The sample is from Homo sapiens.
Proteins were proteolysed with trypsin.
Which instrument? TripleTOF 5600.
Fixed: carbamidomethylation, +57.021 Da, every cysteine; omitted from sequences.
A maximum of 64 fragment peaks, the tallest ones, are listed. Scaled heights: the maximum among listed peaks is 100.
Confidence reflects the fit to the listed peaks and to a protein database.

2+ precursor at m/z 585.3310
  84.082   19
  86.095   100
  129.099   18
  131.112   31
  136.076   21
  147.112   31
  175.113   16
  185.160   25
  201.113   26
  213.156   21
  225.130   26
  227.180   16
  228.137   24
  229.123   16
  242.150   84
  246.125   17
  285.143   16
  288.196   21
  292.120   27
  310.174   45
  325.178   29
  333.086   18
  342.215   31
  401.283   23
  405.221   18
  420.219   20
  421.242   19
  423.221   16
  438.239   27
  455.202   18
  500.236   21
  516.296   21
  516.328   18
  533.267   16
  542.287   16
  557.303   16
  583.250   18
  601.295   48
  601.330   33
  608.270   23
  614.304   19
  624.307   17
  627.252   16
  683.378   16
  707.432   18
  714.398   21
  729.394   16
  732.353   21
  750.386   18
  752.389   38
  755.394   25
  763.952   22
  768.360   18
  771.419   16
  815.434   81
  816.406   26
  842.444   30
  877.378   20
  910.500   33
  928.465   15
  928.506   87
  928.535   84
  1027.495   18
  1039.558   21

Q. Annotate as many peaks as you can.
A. 147.112 -> y1+ | 310.174 -> y2+ | 438.239 -> y3+ | 601.295 -> y4+ | 815.434 -> y6+ | 928.506 -> y7+ | 242.150 -> b2+ | 420.219 -> y3-H2O+ | 910.500 -> y7-H2O+ | 1039.558 -> y8-NH3+ | 86.095 -> imm(L/I) | 136.076 -> imm(Y)

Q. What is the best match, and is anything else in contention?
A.
* LQLTLYQYK (0.99)

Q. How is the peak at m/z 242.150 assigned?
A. Peak m/z 242.150 -> b2+: the first 2 residues (LQ), charge 1+.

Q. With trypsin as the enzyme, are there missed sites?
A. None were missed.

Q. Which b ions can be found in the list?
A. b2.

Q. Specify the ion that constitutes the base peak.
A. m/z: 86.095 | Ion: imm(L/I) | Description: the immonium ion of leucine or isoleucine